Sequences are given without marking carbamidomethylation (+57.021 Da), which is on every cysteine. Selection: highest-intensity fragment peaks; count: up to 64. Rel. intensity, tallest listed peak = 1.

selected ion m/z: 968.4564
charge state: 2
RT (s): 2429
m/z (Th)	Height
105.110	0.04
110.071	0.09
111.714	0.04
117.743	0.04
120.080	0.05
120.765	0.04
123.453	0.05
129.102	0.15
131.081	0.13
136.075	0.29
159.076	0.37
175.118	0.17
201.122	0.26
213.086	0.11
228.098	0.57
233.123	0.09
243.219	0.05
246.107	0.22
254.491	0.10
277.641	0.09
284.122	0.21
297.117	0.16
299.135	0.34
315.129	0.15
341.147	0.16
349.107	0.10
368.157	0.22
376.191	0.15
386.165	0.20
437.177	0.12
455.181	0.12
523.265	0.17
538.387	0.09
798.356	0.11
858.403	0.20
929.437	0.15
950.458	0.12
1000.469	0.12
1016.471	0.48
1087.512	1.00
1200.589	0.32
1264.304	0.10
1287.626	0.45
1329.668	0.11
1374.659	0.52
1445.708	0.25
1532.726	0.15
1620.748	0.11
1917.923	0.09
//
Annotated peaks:
175.118,y1
376.191,y4
523.265,y5
858.403,y8
929.437,y9
1016.471,y10
1087.512,y11
1200.589,y12
1287.626,y13
1374.659,y14
1445.708,y15
1532.726,y16
159.076,b2
246.107,b3
228.098,b3-18
299.135,b4-18
386.165,b5-18
131.081,a2
201.122,internal-SI
120.080,imm. F
Putative IDs:
1. SASASSASSIASASTFFGGSR (secure)
Mods: none | Molecular formula: C80H126N24O32 | Calculated mass: 1934.8970 Da | Precursor mass error: +0.6 ppm | Explained intensity: 65% | Precursor neutral mass: 1934.898 Da

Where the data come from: Sample details: run type: standard. Fragmentation mode: HCD. Origin: chemical peptide synthesis.